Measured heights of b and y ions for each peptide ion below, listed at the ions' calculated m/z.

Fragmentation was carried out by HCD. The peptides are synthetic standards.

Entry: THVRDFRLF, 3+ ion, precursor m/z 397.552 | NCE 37
166.086 43 y_1+
239.114 31 b_2+
247.645 7 b_4++
279.170 8 y_2+
338.182 8 b_3+
427.238 10 y_6++
435.271 39 y_3+
476.772 100 y_7++
494.283 12 b_4+
545.301 28 y_8++
582.340 61 y_4+
609.310 3 b_5+
697.367 26 y_5+

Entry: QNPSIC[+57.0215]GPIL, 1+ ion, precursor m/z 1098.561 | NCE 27
243.109 8 b_2+
340.162 3 b_3+
342.239 9 y_3+
399.260 7 y_4+
427.194 5 b_4+
540.278 12 b_5+
559.291 52 y_5+
672.375 9 y_6+
700.308 18 b_6+
757.330 10 b_7+
759.407 2 y_7+
854.383 2 b_8+
856.460 100 y_8+
967.467 16 b_9+
970.503 3 y_9+

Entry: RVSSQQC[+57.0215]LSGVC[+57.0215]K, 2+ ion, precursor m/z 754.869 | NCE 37
147.113 18 y_1+
307.143 100 y_2+
343.683 12 b_6++
463.233 14 y_4+
550.265 14 y_5+
558.299 13 b_5+
686.358 11 b_6+
846.389 14 b_7+
959.473 12 b_8+
1103.526 66 b_10+
1202.595 12 b_11+

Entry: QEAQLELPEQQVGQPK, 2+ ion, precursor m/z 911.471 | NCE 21
147.113 1 y_1+
244.166 24 y_2+
258.108 7 b_2+
329.146 9 b_3+
372.224 2 y_3+
429.246 12 y_4+
457.204 11 b_4+
505.767 1 y_9++
528.314 5 y_5+
562.309 1 y_10++
570.288 13 b_5+
656.373 3 y_6+
683.372 2 y_12++
699.331 20 b_6+
747.402 2 y_13++
782.920 6 y_14++
784.431 6 y_7+
812.415 34 b_7+
847.441 1 y_15++
909.468 1 b_8+
913.474 2 y_8+
1010.527 100 y_9+
1038.510 1 b_9+
1123.611 33 y_10+
1166.569 1 b_10+
1252.653 23 y_11+
1294.627 1 b_11+
1365.737 12 y_12+
1393.696 3 b_12+
1450.717 1 b_13+
1493.796 4 y_13+
1564.833 3 y_14+
1578.776 7 b_14+

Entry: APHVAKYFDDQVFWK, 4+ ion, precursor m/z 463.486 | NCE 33
147.113 44 y_1+
169.097 11 b_2+
240.634 8 y_3++
290.168 6 y_4++
306.156 47 b_3+
333.192 64 y_2+
405.224 13 b_4+
457.748 4 b_8++
476.262 9 b_5+
480.261 100 y_3+
515.261 17 b_9++
572.775 13 b_10++
579.329 25 y_4+
604.357 3 b_6+
636.804 4 b_11++
767.420 6 b_7+
914.488 4 b_8+
1029.515 5 b_9+